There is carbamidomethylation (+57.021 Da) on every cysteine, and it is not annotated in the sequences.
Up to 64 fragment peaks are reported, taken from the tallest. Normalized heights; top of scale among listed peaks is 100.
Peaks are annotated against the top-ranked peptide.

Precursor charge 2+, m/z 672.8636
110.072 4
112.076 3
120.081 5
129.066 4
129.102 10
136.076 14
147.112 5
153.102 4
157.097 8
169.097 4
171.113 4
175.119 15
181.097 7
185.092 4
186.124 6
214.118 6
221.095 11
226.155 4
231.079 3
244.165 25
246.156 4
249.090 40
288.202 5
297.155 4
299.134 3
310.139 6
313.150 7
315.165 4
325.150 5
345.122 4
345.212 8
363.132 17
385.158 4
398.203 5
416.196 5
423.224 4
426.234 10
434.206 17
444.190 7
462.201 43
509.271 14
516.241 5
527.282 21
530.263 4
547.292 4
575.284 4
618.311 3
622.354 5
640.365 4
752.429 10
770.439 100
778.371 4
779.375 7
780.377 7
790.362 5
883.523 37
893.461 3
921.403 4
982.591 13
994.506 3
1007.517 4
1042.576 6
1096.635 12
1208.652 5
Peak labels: 129.102 = y1-H2O; 147.112 = y1; 185.092 = b2-CH4SO; 186.124 = int. NV-CO; 214.118 = int. NV; 221.095 = a2; 226.155 = y2-H2O; 231.079 = b2-H2O; 244.165 = y2; 249.090 = b2; 297.155 = int. TNV-H2O; 299.134 = b3-CH4SO; 313.150 = int. PTN; 315.165 = int. TNV; 345.122 = b3-H2O; 345.212 = y3; 363.132 = b3; 398.203 = b4-CH4SO; 426.234 = int. IPTN; 434.206 = a4; 444.190 = b4-H2O; 462.201 = b4; 527.282 = int. PTNLT; 547.292 = a5; 575.284 = b5; 752.429 = y7-H2O; 770.439 = y7; 883.523 = y8; 982.591 = y9; 1096.635 = y10
Leading candidate: M(+15.99)TNVIPTNLTPK
Confidence: near certain
Elemental formula: C58H101N15O19S; Error: +0.6 ppm; Matched intensity: 70%; Bond coverage: 7 of 11; Measured neutral mass: 1343.713 Da; Residues whose order the peaks leave open: M1-T2, P6-L9

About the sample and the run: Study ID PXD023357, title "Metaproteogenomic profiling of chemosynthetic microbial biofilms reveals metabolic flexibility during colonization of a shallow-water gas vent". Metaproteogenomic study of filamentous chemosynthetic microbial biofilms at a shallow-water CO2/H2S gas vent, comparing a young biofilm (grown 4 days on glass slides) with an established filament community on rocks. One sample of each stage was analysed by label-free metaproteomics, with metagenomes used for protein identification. Sample conditions: organism: microbial mat metagenome (Epsilon- and Gammaproteobacteria); material: filamentous microbial biofilm; setting: shallow-water marine gas vent, about 3 m depth; extract: total protein, Laemmli buffer and urea, in-gel trypsin digest; method: label-free nanoLC-MS/MS, C18, Q Exactive HF, data-dependent acquisition. enzyme=trypsin.